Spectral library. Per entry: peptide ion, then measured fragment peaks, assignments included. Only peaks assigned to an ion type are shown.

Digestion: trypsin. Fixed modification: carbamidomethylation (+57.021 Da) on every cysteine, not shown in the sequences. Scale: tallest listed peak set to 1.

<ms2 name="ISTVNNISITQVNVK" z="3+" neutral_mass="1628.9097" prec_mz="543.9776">
<mz>129.10 130.09 147.11 173.13 183.11 201.12 284.16 297.16 315.17 328.16 342.18 360.22 459.29 587.35 612.30 688.40 801.49 888.52</mz>
<intensity>0.374 0.152 0.477 0.848 0.156 0.648 0.374 0.120 0.104 0.103 0.130 0.346 0.431 0.224 0.197 0.965 0.458 1.000</intensity>
<label>"y1-H2O" "y1-NH3" "y1" "a2" "b2-H2O" "b2" "b3-H2O" "internal TVN-H2O" "internal TVN" "internal VNN" "internal NNI" "y3" "y4" "y5" "b6-NH3" "y6" "y7" "y8"</label>
</ms2>
Certainty: confident, 99%

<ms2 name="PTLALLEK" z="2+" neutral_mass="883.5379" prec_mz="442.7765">
<mz>70.07 74.06 84.04 84.08 86.10 102.06 129.10 130.09 147.11 171.11 181.10 185.13 187.14 197.13 199.11 199.18 215.14 227.18 243.13 258.14 276.16 286.18 294.18 298.21 383.23 389.24 399.26 427.25 496.31 502.32 573.36 686.44 787.49</mz>
<intensity>1.000 0.026 0.032 0.062 0.923 0.041 0.113 0.072 0.145 0.156 0.076 0.029 0.156 0.087 0.080 0.030 0.154 0.024 0.045 0.044 0.051 0.045 0.033 0.049 0.031 0.055 0.039 0.011 0.021 0.039 0.042 0.069 0.062</intensity>
<label>"imm. P" "imm. T" "imm. E-H2O" "imm. K-NH3" "imm. L/I" "imm. E" "y1-H2O" "y1-NH3" "y1" "a2" "b2-H2O" "internal LA" "internal TL-CO" "internal TL-H2O" "b2" "internal LL-CO" "internal TL" "internal LL" "internal LE" "y2-H2O" "y2" "internal TLA" "b3-H2O" "internal LAL" "b4" "y3" "internal TLAL" "internal ALLE" "b5" "y4" "y5" "y6" "y7"</label>
</ms2>
Certainty: confident, 99%